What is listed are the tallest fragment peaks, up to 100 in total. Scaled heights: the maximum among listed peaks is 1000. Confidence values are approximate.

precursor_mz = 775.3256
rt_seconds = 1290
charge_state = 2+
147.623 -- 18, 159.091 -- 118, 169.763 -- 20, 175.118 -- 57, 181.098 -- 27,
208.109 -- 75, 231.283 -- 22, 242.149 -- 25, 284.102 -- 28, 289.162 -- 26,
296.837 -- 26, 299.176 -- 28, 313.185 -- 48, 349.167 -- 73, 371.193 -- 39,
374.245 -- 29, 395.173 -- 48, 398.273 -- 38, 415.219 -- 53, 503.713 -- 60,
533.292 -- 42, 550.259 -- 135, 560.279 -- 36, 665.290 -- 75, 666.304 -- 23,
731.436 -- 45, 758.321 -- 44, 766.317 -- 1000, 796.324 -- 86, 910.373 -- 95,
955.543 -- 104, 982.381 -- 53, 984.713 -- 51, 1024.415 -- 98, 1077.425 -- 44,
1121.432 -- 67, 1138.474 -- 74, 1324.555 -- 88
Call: QPWNNNMDSSSNR
Estimated confidence: 0.99
Modified residues: none | Mass error: -0.6 ppm | Cleavages seen: 9 of 12 | Neutral mass: 1548.637 Da | Order taken from the database: Q1-P2
Fragment ions:
| m/z | ion |
|---|---|
| 159.091 | imm W |
| 175.118 | y1 |
| 208.109 | b2-18 |
| 289.162 | y2 |
| 395.173 | b3-17 |
| 503.713 | y9-18^2 |
| 550.259 | y5 |
| 665.290 | y6 |
| 766.317 | parent-18^2 |
| 796.324 | y7 |
| 910.373 | y8 |
| 982.381 | b8-18 |
| 1024.415 | y9 |
| 1121.432 | y10-17 |
| 1138.474 | y10 |
| 1324.555 | y11 |

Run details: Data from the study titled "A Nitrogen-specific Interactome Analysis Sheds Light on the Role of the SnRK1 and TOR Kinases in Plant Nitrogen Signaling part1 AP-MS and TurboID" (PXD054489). Origin (species): Arabidopsis thaliana. AP-MS: IgG magnetic bead purification of GSrhino baits, on-bead Trypsin/Lys-C digest. PL-MS: TurboID biotinylation, streptavidin enrichment under denaturing conditions, on-bead digest plus acid elution. Nano-LC on 50 cm µPAC C18 column, Q Exactive DDA top5, positive mode. Sample conditions: strain: PSB-D cell culture; material: cell suspension culture cells. Protease used: trypsin. The instrument was Q Exactive.